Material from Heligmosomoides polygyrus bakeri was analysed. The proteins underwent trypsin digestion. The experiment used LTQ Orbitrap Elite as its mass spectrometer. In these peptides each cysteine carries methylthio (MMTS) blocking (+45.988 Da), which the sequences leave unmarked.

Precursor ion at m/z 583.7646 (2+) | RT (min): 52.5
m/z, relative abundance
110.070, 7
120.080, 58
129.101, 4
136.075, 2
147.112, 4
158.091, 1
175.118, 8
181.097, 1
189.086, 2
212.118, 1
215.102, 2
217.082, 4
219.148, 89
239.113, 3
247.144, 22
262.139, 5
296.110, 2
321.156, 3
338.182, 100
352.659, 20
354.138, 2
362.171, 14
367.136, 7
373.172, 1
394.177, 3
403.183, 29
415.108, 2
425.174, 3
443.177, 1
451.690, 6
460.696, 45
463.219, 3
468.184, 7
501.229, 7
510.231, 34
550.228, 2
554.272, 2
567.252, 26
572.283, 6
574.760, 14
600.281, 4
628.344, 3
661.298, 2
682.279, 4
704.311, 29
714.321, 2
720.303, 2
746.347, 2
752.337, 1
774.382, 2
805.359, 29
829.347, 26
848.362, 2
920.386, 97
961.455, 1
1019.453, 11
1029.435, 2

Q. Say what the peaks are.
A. 175.118 (y1 +R) | 338.182 (y2 +Y) | 567.252 (y4 +ND) | 704.311 (y5 +H) | 352.659 (y5²⁺) | 805.359 (y6 +T) | 403.183 (y6²⁺) | 920.386 (y7 +D) | 460.696 (y7²⁺) | 1019.453 (y8 +V) | 510.231 (y8²⁺) | 247.144 (b2 +FV) | 362.171 (b3 +D) | 463.219 (b4 +T) | 600.281 (b5 +H) | 714.321 (b6 +N) | 829.347 (b7 +D) | 158.091 (y1-NH3) | 321.156 (y2-NH3) | 550.228 (y4-NH3) | 394.177 (y6-H2O²⁺) | 451.690 (y7-H2O²⁺) | 501.229 (y8-H2O²⁺) | 219.148 (a2) | 572.283 (a5) | 574.760 (precursor-H2O²⁺) | 189.086 (int. DT-CO) | 215.102 (int. VD) | 217.082 (int. DT) | 239.113 (int. TH) | 354.138 (int. DTH) | 367.136 (int. HND) | 468.184 (int. DTHN) | 110.070 (imm H) | 120.080 (imm F) | 136.075 (imm Y)

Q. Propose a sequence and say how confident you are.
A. FVDTHNDYR
Chance of being right: 0.99

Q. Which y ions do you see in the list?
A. y1, y2, y4, y5, y6, y7 and y8.

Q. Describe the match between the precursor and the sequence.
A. Using the theoretical m/z of 583.7649, one obtains an error of -0.5 ppm.

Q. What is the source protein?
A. Venom allergen/ancylostoma secreted protein-like 7 isoform 1 (G4XWX4), residues 45 to 53; the same sequence is also encoded elsewhere (other genes: 1).

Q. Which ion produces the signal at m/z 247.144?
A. m/z 247.144 is labelled b2, which refers to the first 2 residues (FV), charge 1+.